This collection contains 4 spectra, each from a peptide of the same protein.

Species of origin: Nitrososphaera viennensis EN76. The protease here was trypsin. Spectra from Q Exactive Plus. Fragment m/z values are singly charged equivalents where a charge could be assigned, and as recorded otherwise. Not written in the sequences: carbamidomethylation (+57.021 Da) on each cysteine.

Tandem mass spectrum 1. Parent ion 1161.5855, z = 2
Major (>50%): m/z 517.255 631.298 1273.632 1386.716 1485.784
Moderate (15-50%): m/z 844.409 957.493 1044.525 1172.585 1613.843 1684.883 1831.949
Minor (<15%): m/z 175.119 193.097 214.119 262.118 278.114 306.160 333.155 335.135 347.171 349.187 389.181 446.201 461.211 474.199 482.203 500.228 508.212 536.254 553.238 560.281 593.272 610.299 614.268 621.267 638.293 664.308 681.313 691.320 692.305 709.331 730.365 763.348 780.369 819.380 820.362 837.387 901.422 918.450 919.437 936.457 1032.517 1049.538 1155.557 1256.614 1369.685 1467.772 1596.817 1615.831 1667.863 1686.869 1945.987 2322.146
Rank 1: GVGYNFAQVLTQSLNVNPNMR
Estimated probability: 0.99
Could also be: none in contention
Peak annotations: y1 = 175.119, b3 = 214.119, internal NF = 262.118, internal YN = 278.114, y2 = 306.160, internal NFA = 333.155, internal GYN = 335.135, internal FAQ = 347.171, internal NFAQ = 461.211, b5-NH3 = 474.199, internal GYNF = 482.203, y4-NH3 = 500.228, y4 = 517.255, a6 = 610.299, y5-NH3 = 614.268, b6-NH3 = 621.267, y5 = 631.298, b6 = 638.293, b7-H2O = 691.320, b7-NH3 = 692.305, b7 = 709.331, y6 = 730.365, b8-H2O = 819.380, b8-NH3 = 820.362, b8 = 837.387, y7 = 844.409, b9-H2O = 918.450, b9-NH3 = 919.437, b9 = 936.457, y8 = 957.493, b10-NH3 = 1032.517, y9 = 1044.525, b10 = 1049.538, y10-NH3 = 1155.557, y10 = 1172.585, y11-NH3 = 1256.614, y11 = 1273.632, y12-NH3 = 1369.685, y12 = 1386.716, y13-H2O = 1467.772, y13 = 1485.784, y14-NH3 = 1596.817, y14 = 1613.843, y15-NH3 = 1667.863, y15 = 1684.883, y16 = 1831.949, y17 = 1945.987

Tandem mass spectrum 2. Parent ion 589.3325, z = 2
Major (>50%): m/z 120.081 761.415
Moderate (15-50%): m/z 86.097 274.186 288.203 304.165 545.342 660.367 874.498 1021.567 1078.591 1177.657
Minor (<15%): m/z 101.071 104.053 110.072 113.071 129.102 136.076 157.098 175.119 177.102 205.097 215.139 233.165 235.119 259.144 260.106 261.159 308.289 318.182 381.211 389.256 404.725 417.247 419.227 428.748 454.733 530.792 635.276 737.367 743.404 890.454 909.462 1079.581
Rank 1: VGFLTDKELR
Estimated probability: 0.99
Could also be: none in contention
Peak annotations: L/I immonium = 86.097, F immonium = 120.081, a2 = 129.102, b2 = 157.098, y1 = 175.119, internal GF-CO = 177.102, internal GF = 205.097, internal LT = 215.139, internal FL-CO = 233.165, internal FL = 261.159, y2 = 288.203, b3 = 304.165, internal GFL = 318.182, b7²⁺ = 381.211, a4 = 389.256, b4 = 417.247, internal GFLT = 419.227, y7-H2O²⁺ = 428.748, y9-H2O²⁺ = 530.792, y4 = 545.342, y5 = 660.367, b7-H2O = 743.404, b7 = 761.415, y7 = 874.498, b8 = 890.454, y8 = 1021.567, y9 = 1078.591, p = 1177.657

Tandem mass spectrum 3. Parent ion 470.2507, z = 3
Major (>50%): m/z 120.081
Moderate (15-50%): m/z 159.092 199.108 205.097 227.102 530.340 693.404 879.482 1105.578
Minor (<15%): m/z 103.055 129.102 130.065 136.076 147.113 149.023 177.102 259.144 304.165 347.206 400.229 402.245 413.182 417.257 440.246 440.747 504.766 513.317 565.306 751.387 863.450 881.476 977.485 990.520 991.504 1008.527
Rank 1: FGVPEWYLNRK
Estimated probability: 0.99
Could also be: none in contention
Peak annotations: F immonium = 120.081, y1-H2O = 129.102, Y immonium = 136.076, y1 = 147.113, W immonium = 159.092, a2 = 177.102, internal PE-CO = 199.108, b2 = 205.097, internal PE = 227.102, b3 = 304.165, y5²⁺ = 347.206, y3-NH3 = 400.229, internal PEW = 413.182, y3 = 417.257, y6²⁺ = 440.246, y7²⁺ = 504.766, y4-NH3 = 513.317, y4 = 530.340, y5 = 693.404, y6 = 879.482, y7-H2O = 990.520, y7-NH3 = 991.504, y7 = 1008.527, y8 = 1105.578

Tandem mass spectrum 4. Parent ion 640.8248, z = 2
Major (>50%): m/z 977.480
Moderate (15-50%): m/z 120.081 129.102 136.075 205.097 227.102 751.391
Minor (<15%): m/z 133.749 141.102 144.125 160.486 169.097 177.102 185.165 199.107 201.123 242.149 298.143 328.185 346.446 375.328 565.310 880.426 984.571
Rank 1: FGVPEWYLNR
Estimated probability: 0.99
Could also be: none in contention
Peak annotations: F immonium = 120.081, Y immonium = 136.075, a2 = 177.102, internal PE-CO = 199.107, b2 = 205.097, internal PE = 227.102, y4 = 565.310, y5 = 751.391, y6 = 880.426, y7 = 977.480

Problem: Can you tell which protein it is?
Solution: Small ribosomal subunit protein uS13 (rps13p, A0A060HPB0).

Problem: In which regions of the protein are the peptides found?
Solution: GVGYNFAQVLTQSLNVNPNMR (32-52), VGFLTDKELR (53-62), FGVPEWYLNR (74-83), FGVPEWYLNRK (74-84).

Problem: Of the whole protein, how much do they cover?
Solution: 20% coverage, from 42 of 211 residues.